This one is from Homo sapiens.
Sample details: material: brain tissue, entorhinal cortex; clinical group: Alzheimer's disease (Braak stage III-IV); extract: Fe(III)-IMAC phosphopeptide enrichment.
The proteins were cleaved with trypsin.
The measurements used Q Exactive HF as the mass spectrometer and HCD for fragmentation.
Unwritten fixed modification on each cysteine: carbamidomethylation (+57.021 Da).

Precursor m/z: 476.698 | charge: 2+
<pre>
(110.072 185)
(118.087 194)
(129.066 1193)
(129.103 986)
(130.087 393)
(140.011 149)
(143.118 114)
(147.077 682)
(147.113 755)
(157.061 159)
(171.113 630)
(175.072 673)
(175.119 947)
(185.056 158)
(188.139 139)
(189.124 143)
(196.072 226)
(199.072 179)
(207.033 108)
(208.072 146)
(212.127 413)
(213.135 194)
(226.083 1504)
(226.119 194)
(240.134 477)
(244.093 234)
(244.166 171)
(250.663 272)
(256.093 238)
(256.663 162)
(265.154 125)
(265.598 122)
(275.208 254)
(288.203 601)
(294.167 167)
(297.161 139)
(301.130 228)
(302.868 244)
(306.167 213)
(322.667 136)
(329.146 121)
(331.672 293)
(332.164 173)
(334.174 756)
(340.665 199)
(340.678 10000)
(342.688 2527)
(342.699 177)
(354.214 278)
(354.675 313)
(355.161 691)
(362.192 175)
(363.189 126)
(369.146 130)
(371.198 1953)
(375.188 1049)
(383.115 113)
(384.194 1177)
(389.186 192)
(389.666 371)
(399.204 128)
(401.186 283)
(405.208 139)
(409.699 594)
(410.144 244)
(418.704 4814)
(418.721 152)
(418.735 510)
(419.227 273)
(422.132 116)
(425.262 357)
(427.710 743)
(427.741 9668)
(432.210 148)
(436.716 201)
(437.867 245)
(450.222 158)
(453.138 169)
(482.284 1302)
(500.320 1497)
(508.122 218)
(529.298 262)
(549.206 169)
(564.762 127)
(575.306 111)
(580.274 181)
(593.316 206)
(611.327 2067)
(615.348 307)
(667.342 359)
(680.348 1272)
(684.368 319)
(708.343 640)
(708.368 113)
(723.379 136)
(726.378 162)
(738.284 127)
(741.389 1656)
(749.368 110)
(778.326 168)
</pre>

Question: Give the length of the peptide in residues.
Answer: 8 residues.

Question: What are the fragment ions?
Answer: 175.119 [y1], 288.203 [y2], 425.262 [y3], 482.284 [y4], 611.327 [y5], 306.167 [y5²⁺], 778.326 [y6], 389.666 [y6²⁺], 175.072 [b2], 593.316 [y5-H2O], 297.161 [y5-H2O²⁺], 680.348 [y6-H3PO4], 340.678 [y6-H3PO4²⁺], 384.194 [y7-H3PO4²⁺], 157.061 [b2-H2O], 244.093 [b3-H3PO4], 147.077 [a2], 427.710 [parent-H3PO4²⁺], 110.072 [H immonium]

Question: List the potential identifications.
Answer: SSS[Phospho]EGHLR
Chance of being right: 99%
Also possible: -

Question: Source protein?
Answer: Protein piccolo (PCLO, Q9Y6V0), residues 4884 to 4891.

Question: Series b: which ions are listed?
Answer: b2.

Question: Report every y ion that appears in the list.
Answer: y1, y2, y3, y4, y5 and y6.

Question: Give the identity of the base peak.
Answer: Ion y6-H3PO4²⁺ is the peak at m/z 340.678: the last 6 residues (SEGHLR), charge 2+ after loss of phosphoric acid.